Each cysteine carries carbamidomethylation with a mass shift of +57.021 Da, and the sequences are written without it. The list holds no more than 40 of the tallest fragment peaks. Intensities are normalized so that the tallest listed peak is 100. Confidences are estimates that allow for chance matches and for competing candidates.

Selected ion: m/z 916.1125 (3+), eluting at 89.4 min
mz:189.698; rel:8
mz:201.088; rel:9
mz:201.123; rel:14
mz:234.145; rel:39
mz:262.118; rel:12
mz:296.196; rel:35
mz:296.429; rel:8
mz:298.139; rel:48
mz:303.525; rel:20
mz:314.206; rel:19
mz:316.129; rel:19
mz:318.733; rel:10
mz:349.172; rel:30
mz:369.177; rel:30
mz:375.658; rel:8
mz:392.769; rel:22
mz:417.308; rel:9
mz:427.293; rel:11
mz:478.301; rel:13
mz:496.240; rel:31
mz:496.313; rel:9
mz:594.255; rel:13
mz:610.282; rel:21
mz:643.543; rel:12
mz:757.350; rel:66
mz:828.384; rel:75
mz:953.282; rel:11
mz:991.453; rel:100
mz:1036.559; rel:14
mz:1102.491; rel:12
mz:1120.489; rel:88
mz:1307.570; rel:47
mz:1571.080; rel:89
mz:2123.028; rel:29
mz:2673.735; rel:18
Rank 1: LSLLQSLSTEPAEAWEYAFNFDSK (prob. 90%)
PTMs: none
Calculated mass: 2745.3174 Da
Precursor error: -0.6 ppm
Explained intensity: 66%
Measured neutral mass: 2745.316 Da
Order not fixed by the main ion series: L1-S2, Q5-W15, S23-K24
Fragment assignments: {"y2": 234.145, "y3": 349.172, "y4": 496.240, "y5": 610.282, "y6": 757.350, "y7": 828.384, "y8": 991.453, "y9": 1120.489, "b2": 201.123, "b3": 314.206, "b4": 427.293, "y9-H2O": 1102.491, "b3-H2O": 296.196, "int(AE)": 201.088, "int(FN)": 262.118, "int(EPA)": 298.139, "int(WE)": 316.129, "int(PAEA)": 369.177}

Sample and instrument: Sample from Schistosoma mansoni. The digestion used trypsin.